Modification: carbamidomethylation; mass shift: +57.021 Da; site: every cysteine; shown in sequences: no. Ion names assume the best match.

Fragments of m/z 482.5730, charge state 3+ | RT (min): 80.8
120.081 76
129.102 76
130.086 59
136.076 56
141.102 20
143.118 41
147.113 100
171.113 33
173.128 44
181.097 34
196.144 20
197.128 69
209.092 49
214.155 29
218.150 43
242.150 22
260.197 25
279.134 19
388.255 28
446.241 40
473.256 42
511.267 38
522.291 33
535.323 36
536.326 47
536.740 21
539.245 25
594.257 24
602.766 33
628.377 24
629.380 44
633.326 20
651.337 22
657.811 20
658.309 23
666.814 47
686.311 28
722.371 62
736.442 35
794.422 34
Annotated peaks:
mz,ion
147.11,y1 +K
666.81,y12++
171.11,b2 +LG
242.15,b3 +A
129.10,y1-H2O
130.09,y1-NH3
722.37,y6-NH3
657.81,y12-H2O++
658.31,y12-NH3++
536.33,b6-H2O
143.12,a2
214.16,a3
Best hit: LGAQLADLHLDNK with a calcium ion in place of two protons (+37.947 Da); the site is not settled (0.40)

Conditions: Sampled organism(s): Homo sapiens. Conditions of this sample: strain: MOLM-14; material: cells; genotype: NRAS G12C; extract: multiplexed kinase inhibitor bead enrichment. Proteins were proteolysed with trypsin. Fragmentation was carried out by HCD, with Q Exactive HF as the instrument.